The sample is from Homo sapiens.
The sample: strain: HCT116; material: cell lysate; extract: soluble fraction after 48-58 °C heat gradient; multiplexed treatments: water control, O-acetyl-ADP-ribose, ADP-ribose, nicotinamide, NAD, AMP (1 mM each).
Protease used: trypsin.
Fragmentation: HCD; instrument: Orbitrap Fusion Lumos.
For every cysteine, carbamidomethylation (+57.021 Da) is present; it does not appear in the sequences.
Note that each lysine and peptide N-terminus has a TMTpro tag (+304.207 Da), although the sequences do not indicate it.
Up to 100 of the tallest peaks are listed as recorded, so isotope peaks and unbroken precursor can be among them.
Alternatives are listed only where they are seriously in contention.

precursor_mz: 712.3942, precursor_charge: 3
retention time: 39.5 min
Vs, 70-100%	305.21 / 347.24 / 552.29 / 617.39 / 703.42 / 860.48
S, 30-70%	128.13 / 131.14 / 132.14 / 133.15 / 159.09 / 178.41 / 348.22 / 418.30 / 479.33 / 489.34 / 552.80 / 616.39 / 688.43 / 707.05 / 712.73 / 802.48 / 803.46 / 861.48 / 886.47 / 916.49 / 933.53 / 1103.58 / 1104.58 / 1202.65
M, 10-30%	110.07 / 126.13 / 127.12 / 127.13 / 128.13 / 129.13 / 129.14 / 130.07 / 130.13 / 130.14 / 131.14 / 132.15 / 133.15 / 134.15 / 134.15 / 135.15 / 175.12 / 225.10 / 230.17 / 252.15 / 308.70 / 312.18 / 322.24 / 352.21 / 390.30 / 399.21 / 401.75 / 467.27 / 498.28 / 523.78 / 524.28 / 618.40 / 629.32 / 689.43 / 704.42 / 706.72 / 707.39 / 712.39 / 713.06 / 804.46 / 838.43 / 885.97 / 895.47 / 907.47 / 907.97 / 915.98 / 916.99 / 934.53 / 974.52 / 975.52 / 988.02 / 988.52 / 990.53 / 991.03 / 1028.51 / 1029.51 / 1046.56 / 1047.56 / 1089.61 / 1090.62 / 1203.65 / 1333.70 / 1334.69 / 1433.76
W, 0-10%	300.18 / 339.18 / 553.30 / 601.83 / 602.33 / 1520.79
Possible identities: unassigned
Measured neutral mass: 2134.161 Da